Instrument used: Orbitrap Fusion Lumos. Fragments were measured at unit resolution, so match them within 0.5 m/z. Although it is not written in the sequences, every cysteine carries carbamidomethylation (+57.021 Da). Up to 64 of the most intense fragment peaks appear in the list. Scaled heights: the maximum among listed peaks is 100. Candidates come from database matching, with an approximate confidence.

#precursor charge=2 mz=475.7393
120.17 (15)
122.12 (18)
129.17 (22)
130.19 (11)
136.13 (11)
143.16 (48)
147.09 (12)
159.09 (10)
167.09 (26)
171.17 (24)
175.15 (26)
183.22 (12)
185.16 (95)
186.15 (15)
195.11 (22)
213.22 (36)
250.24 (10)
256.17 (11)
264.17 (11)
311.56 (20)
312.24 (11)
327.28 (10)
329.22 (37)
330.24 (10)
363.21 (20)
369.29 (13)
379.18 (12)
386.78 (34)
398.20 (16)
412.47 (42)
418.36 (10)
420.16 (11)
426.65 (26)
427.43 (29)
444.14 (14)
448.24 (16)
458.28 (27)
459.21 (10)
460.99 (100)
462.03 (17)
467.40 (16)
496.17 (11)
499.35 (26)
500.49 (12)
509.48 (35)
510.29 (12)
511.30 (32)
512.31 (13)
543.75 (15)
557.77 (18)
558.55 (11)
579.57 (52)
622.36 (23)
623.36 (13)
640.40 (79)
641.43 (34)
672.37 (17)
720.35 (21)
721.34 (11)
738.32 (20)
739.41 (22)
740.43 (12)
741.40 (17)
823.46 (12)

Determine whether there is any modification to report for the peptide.
Yes, it is modified: phosphorylation on S5.

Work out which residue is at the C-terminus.
Arginine [R].

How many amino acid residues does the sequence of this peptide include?
8 amino acid residues.

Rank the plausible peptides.
LVEIS[Phospho]GPR
Estimated confidence: confident, 99%

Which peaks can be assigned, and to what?
175.15 -> y(1), 185.16 -> a(2), 195.11 -> b(2)-H2O, 213.22 -> b(2), 329.22 -> y(3), 398.20 -> y(4)-H3PO4, 496.17 -> y(4), 511.30 -> y(5)-H3PO4, 512.31 -> y(5)-H3PO4 13C, 622.36 -> b(5), 640.40 -> y(6)-H3PO4, 641.43 -> y(6)-H3PO4 13C, 720.35 -> y(6)-H2O, 738.32 -> y(6), 739.41 -> y(7)-H3PO4, 740.43 -> y(7)-H3PO4 13C

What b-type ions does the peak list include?
b2 and b5.

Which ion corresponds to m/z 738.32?
At m/z 738.32: y(6), corresponding to the last 6 residues (EISGPR), charge 1+.

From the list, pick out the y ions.
y1, y3, y4 and y6.